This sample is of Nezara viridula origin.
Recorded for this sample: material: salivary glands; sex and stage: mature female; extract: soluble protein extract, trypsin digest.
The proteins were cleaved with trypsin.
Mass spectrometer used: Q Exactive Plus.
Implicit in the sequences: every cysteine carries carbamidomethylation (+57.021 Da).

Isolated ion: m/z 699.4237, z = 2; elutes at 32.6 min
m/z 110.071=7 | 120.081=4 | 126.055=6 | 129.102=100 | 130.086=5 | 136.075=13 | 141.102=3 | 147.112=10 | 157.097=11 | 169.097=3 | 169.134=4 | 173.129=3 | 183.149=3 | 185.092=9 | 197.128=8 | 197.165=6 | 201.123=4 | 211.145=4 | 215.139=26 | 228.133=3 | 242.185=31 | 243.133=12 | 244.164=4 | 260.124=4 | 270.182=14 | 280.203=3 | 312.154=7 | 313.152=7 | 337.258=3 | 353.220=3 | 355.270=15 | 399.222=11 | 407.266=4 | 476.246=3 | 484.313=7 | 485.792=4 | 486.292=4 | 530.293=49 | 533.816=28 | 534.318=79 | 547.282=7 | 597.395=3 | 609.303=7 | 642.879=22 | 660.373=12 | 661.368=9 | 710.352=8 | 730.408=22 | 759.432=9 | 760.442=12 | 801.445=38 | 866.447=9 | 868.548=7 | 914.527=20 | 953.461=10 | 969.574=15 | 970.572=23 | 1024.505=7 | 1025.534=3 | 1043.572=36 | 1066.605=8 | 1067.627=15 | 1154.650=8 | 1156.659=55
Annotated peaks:
129.102 y(1)-H2O
130.086 y(1)-NH3
147.112 y(1)
201.123 y(2)-NH3
242.185 b(2)
313.152 internal PSQ
337.258 b(3)-H2O
355.270 b(3)
484.313 b(4)
530.293 y(5)
597.395 b(5)
642.879 y(12)++
730.408 y(7)
801.445 y(8)
868.548 b(8)
914.527 y(9)
1043.572 y(10)
1156.659 y(11)
Call: IKIELASLPSQAK
Posterior probability: 0.99
Modifications: none
Chemical formula: C63H112N16O19
Monoisotopic mass: 1396.8290 Da
Precursor mass error: +2.8 ppm
Share of listed intensity explained: 49%
Bonds covered: 8 of 12
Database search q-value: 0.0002
From protein: Cytochrome b-c1 complex subunit 2, mitochondrial (NEZAVI_LOCUS8330, A0A9P0HBH9)
Neutral mass: 1396.833 Da
Order not fixed by the main ion series: S7-L8, P9-A12